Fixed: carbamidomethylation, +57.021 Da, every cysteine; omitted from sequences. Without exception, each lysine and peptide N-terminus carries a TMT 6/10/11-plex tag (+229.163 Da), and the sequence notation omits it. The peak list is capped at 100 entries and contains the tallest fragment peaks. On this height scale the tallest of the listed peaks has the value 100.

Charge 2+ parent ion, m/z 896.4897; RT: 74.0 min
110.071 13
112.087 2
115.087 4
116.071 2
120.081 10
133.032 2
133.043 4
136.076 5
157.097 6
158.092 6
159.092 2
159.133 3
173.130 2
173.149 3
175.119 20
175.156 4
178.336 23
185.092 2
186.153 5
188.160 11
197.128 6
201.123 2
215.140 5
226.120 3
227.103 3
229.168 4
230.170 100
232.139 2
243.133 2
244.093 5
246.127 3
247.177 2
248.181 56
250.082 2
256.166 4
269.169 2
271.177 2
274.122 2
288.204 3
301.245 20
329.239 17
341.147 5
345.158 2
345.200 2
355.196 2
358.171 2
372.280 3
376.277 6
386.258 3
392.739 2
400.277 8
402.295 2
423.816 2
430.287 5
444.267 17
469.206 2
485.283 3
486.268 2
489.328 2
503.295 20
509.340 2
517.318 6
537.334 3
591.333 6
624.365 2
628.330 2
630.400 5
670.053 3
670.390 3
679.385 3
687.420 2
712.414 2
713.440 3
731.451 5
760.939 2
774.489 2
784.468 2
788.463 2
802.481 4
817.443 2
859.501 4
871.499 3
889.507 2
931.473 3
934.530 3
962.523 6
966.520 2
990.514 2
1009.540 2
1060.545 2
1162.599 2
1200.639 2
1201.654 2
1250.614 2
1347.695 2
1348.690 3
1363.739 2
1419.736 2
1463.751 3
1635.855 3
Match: VTSLTACLVDQSLR, high
Modifications: only the fixed ones; Molecular formula: C73[13C]4H135N20[15N]O25S; Precursor error: -6.4 ppm; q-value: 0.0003; Protein match: Thy-1 membrane glycoprotein (THY1, P04216); Taxon: Homo sapiens; Neutral mass: 1790.965 Da
Peak annotations:
| m/z | ion |
|---|---|
| 175.119 | y1 +R |
| 288.204 | y2 +L |
| 503.295 | y4 +QS |
| 990.514 | y8 |
| 1162.599 | y10 +TA |
| 1463.751 | y13 +TSL |
| 329.239 | b1 +V |
| 430.287 | b2 +T |
| 517.318 | b3 +S |
| 630.400 | b4 +L |
| 731.451 | b5 +T |
| 802.481 | b6 +A |
| 962.523 | b7 +C |
| 158.092 | y1-NH3 |
| 271.177 | y2-NH3 |
| 485.283 | y4-H2O |
| 486.268 | y4-NH3 |
| 713.440 | b5-H2O |
| 784.468 | b6-H2O |
| 301.245 | a1 |
| 402.295 | a2 |
| 489.328 | a3 |
| 774.489 | a6 |
| 934.530 | a7 |
| 345.158 | internal-ACL |
| 112.087 | Imm-R-NH3 |
| 133.043 | Imm-C(cam) |
| 230.170 | cleaved tag |

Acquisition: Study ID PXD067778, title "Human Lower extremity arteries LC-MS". Material from Homo sapiens was analysed. The study screens proteins in lower extremity arteries from patients with type 2 diabetes and from non-diabetic controls to find therapeutic targets for diabetic vascular complications. Three diabetic and three control artery samples, obtained at amputation, were labelled with a 6-plex TMT and measured together in repeated injections. The sample: material: lower extremity artery. Protease used: trypsin. Precursors were fragmented using HCD; instrument: TripleTOF 5600.